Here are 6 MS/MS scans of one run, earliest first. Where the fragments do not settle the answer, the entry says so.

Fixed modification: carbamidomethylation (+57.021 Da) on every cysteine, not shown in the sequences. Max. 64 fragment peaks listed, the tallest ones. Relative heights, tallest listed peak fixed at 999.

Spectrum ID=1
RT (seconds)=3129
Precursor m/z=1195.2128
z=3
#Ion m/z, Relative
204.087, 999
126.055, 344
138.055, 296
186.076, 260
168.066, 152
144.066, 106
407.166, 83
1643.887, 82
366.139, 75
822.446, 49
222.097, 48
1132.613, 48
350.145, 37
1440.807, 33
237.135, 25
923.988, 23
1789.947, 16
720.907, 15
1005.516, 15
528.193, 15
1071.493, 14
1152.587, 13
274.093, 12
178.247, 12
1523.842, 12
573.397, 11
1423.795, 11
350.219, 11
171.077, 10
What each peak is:
* 138.055 = HexNAc fragment oxonium
* 144.066 = HexNAc fragment oxonium
* 168.066 = HexNAc-2H2O oxonium
* 186.076 = HexNAc-H2O oxonium
* 204.087 = HexNAc oxonium
* 237.135 = b2
* 350.219 = b3
* 366.139 = HexHexNAc oxonium
* 528.193 = Hex2HexNAc oxonium
* 573.397 = y5
* 720.907 = Y0++
* 822.446 = Y1++
* 923.988 = Y2++
* 1440.807 = Y0
* 1643.887 = Y1
* 1789.947 = Y1+Fuc
Candidate peptides:
  VHINTTSDSILLK carrying about 2143 Da of N-glycan of unsettled composition [90%]

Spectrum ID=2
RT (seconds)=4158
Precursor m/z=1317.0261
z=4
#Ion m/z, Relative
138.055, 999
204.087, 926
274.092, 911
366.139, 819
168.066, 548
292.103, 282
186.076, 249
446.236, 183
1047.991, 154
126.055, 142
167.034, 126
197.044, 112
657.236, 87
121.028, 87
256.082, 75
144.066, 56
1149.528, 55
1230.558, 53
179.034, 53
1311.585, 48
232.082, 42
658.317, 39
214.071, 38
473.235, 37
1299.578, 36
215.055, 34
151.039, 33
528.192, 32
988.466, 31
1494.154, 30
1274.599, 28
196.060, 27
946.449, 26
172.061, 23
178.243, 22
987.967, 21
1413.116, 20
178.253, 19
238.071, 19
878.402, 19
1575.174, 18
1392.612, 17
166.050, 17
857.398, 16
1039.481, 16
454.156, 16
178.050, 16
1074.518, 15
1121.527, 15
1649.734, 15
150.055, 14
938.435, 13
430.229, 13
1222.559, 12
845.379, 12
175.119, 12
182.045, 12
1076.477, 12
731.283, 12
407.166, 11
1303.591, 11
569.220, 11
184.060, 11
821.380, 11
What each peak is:
* 138.055 = HexNAc fragment oxonium
* 144.066 = HexNAc fragment oxonium
* 168.066 = HexNAc-2H2O oxonium
* 175.119 = y1
* 186.076 = HexNAc-H2O oxonium
* 204.087 = HexNAc oxonium
* 274.092 = NeuAc-H2O oxonium
* 292.103 = NeuAc oxonium
* 366.139 = HexHexNAc oxonium
* 446.236 = y4
* 528.192 = Hex2HexNAc oxonium
* 657.236 = HexHexNAcNeuAc oxonium
* 658.317 = y6
* 821.380 = y7
* 878.402 = y8
* 946.449 = Y0++
* 1047.991 = Y1++
* 1149.528 = Y2++
* 1222.559 = Y2+Fuc++
* 1230.558 = Y3++
* 1311.585 = Y4++
* 1392.612 = Y5++
Candidate peptides:
  TVYVHANQTGYPDPSSR plus an N-glycan near 3373 Da; its composition is open [90%]

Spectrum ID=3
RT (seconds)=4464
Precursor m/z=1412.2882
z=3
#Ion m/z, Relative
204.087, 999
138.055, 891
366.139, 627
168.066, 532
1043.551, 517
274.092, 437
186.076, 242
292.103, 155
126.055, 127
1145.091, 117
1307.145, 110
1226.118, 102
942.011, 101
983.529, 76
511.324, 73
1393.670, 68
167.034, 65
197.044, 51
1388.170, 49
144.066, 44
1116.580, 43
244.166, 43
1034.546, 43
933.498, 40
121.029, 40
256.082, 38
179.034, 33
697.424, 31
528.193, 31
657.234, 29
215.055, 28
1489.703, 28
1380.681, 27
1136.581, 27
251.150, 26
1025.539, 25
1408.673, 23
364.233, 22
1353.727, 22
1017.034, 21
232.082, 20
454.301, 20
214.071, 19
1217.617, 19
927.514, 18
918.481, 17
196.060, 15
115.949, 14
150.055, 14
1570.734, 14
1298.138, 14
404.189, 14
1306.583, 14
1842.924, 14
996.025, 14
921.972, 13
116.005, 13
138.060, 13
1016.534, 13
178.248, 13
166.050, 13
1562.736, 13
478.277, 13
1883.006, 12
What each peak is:
* 138.055 = HexNAc fragment oxonium
* 144.066 = HexNAc fragment oxonium
* 168.066 = HexNAc-2H2O oxonium
* 186.076 = HexNAc-H2O oxonium
* 204.087 = HexNAc oxonium
* 244.166 = y2
* 251.150 = b2
* 274.092 = NeuAc-H2O oxonium
* 292.103 = NeuAc oxonium
* 364.233 = b3
* 366.139 = HexHexNAc oxonium
* 454.301 = y4
* 478.277 = b4
* 511.324 = y5
* 528.193 = Hex2HexNAc oxonium
* 657.234 = HexHexNAcNeuAc oxonium
* 697.424 = y7
* 927.514 = y9
* 942.011 = Y0++
* 1043.551 = Y1++
* 1116.580 = Y1+Fuc++
* 1145.091 = Y2++
* 1226.118 = Y3++
* 1307.145 = Y4++
* 1388.170 = Y5++
* 1883.006 = Y0
Candidate peptides:
  LHINHNN[Glycan:HexNAc4Hex5Fuc1NeuAc2]LTESVGPLPK selected as M+1 [90%]

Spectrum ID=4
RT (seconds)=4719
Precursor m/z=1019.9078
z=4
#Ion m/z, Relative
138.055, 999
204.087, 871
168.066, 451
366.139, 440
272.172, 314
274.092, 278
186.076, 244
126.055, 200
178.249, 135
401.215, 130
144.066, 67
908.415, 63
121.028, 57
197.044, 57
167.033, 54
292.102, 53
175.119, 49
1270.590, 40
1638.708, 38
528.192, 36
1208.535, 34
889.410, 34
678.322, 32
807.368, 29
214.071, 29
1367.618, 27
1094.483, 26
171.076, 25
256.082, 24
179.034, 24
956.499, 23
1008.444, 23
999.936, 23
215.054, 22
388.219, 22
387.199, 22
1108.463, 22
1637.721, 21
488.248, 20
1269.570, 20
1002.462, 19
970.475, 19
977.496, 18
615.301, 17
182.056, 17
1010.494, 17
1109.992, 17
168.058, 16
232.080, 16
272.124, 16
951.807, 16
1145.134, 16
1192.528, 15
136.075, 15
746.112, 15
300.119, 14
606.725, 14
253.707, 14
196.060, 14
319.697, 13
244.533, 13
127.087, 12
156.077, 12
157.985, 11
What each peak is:
* 136.075 = immonium Y
* 138.055 = HexNAc fragment oxonium
* 144.066 = HexNAc fragment oxonium
* 168.066 = HexNAc-2H2O oxonium
* 175.119 = y1
* 186.076 = HexNAc-H2O oxonium
* 204.087 = HexNAc oxonium
* 272.172 = y2
* 366.139 = HexHexNAc oxonium
* 387.199 = y3
* 528.192 = Hex2HexNAc oxonium
* 678.322 = y5
* 807.368 = y6
* 908.415 = y7
* 1008.444 = Y0++
* 1094.483 = y8
* 1108.463 = b10
* 1109.992 = Y1++
* 1208.535 = y9
Candidate peptides:
  VAYSNDSANWTEYQDPR plus an N-glycan near 2061 Da; its composition is open [90%]

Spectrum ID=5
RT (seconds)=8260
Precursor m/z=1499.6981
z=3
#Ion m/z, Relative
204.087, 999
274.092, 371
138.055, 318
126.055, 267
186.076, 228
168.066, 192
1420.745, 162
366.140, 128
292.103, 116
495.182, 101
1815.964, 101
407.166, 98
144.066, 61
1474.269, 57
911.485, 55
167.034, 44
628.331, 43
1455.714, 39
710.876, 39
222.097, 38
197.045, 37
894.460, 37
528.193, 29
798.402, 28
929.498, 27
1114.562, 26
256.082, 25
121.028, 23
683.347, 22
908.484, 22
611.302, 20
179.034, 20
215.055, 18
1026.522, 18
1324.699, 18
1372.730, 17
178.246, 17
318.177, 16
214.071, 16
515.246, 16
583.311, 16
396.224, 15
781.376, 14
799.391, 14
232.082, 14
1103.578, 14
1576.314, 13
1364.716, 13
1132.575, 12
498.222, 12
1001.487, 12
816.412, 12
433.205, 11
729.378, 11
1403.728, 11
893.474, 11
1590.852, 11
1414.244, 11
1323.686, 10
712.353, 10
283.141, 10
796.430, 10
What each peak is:
* 138.055 = HexNAc fragment oxonium
* 144.066 = HexNAc fragment oxonium
* 168.066 = HexNAc-2H2O oxonium
* 186.076 = HexNAc-H2O oxonium
* 204.087 = HexNAc oxonium
* 274.092 = NeuAc-H2O oxonium
* 283.141 = int PQG
* 292.103 = NeuAc oxonium
* 318.177 = y3
* 366.140 = HexHexNAc oxonium
* 396.224 = int IPQG
* 433.205 = y4
* 498.222 = b5-NH3
* 515.246 = b5
* 528.193 = Hex2HexNAc oxonium
* 611.302 = b6-NH3
* 628.331 = b6
* 683.347 = y6
* 710.876 = y13++
* 712.353 = b7-NH3
* 729.378 = b7
* 796.430 = y7
* 798.402 = b8-H2O
* 799.391 = b8-NH3
* 816.412 = b8
* 908.484 = y17++
* 911.485 = b9-H2O
* 929.498 = b9
* 1026.522 = y9
* 1323.686 = y12
* 1324.699 = y12 isotope
* 1372.730 = Y0++
* 1420.745 = y13
* 1474.269 = Y1++
* 1590.852 = y15
* 1815.964 = y17
Candidate peptides:
  IADTN[Glycan:HexNAc4Hex4NeuAc1]ITSIPQGLPPSLTELHLDGNK selected as M+1 [90%]

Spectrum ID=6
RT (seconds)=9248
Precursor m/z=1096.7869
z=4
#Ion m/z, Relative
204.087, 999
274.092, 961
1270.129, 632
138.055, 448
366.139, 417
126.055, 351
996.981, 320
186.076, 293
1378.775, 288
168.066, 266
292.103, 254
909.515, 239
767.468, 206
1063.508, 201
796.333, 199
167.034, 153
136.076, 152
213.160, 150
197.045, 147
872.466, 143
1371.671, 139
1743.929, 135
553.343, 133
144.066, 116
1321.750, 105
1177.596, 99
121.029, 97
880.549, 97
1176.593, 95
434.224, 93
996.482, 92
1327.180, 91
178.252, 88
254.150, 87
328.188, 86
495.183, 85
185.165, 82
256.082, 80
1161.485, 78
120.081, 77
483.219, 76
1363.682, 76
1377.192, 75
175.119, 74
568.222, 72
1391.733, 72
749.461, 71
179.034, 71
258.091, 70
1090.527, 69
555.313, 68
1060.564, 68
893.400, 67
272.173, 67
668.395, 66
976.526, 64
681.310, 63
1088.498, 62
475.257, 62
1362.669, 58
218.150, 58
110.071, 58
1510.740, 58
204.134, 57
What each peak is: no ion series assigned
Candidate peptides: unassigned

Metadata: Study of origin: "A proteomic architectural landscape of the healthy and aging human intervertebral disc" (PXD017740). Origin (species): Homo sapiens. Spatial proteomics of human lumbar intervertebral discs from a young and an aged cadaver, sampling 11 locations (outer and inner annulus fibrosus, nucleus pulposus and transition zone) across three disc levels to build a reference proteome and describe age-related changes. The sample: material: intervertebral disc; extract: 4M guanidine hydrochloride extract, tryptic peptides; fraction: high pH reversed-phase fraction 2. Digested with trypsin. The peptide ions were fragmented by HCD; the mass spectrometer was Orbitrap Fusion Lumos.